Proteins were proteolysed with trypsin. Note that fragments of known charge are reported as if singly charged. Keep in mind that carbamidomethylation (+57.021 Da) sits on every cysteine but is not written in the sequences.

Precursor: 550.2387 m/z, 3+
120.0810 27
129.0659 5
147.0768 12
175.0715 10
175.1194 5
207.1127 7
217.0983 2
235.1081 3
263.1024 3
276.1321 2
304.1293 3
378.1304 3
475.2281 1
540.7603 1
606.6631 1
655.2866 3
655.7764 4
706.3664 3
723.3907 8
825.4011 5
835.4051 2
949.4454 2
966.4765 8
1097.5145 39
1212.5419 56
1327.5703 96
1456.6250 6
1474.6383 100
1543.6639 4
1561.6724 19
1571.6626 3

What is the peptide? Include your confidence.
{"SSFDDMNEGTSFRR": "99%"}

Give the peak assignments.
120.0810 is Imm-F | 147.0768 is a2+ | 175.0715 is b2+ | 175.1194 is y1+ | 207.1127 is internal SF-CO | 217.0983 is internal SF-H2O | 235.1081 is internal SF | 263.1024 is internal FD | 304.1293 is b3-H2O+ | 378.1304 is internal FDD | 475.2281 is y8-NH3++ | 655.2866 is y11-H2O++ | 655.7764 is y11-NH3++ | 706.3664 is y6-NH3+ | 723.3907 is y6+ | 835.4051 is y7-NH3+ | 949.4454 is y8-NH3+ | 966.4765 is y8+ | 1097.5145 is y9+ | 1212.5419 is y10+ | 1327.5703 is y11+ | 1456.6250 is y12-H2O+ | 1474.6383 is y12+ | 1543.6639 is y13-H2O+ | 1561.6724 is y13+

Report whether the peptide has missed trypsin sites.
Yes, 1; the enzyme did not cut after R13.

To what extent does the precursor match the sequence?
Taking 550.2389 as the calculated m/z, the error equals -0.3 ppm.

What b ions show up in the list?
b2.